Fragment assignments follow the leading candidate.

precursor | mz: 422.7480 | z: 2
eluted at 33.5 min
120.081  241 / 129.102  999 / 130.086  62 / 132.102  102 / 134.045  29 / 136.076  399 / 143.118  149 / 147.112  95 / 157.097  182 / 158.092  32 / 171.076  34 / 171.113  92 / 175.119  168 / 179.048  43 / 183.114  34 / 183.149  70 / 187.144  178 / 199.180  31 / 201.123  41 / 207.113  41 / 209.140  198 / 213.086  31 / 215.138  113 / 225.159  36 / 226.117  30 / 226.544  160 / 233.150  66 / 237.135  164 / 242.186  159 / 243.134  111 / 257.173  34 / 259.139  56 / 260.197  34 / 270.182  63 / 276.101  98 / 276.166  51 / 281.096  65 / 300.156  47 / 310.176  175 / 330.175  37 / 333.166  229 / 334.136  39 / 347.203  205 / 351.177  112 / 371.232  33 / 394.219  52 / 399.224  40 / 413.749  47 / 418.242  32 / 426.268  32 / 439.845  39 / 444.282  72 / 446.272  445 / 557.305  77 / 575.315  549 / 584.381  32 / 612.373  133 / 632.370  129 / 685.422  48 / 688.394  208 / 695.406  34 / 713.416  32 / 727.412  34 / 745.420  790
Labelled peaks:
y1 175.119
y2 276.166
y3 347.203
y4 446.272
y5 575.315
y6 688.394
y7 745.420
b2 157.097
b3 270.182
b4 399.224
y1-17 158.092
y2-17 259.139
y3-17 330.175
y5-18 557.305
y7-18 727.412
a2 129.102
a3 242.186
a4 371.232
int(GL-28) 143.118
int(GL) 171.113
int(LE-28) 215.138
int(LE) 243.134
int(GLE) 300.156
Sequences that fit:
1. VGLEVATR (confidence 99%)
Modifications: none; Calculated monoisotopic mass: 843.4814 Da; Precursor error: +0.0 ppm; Share of listed intensity explained: 57%; Cleavages seen: 7 of 7; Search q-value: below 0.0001; Protein: K+ transport system, NAD-binding component (Ferpe_1954, H9UER0); Residues: 26-33; Measured neutral mass: 843.481 Da; Stretches of unproven order: none

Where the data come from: In terms of species, the sample is from Fervidobacterium pennivorans DSM 9078. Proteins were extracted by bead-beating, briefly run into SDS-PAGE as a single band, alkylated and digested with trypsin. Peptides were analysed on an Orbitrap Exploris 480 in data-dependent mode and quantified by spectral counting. Sample conditions: strain: DSM 9078; genome: CP003260. Proteins were digested with trypsin. MS used: Orbitrap Exploris 480.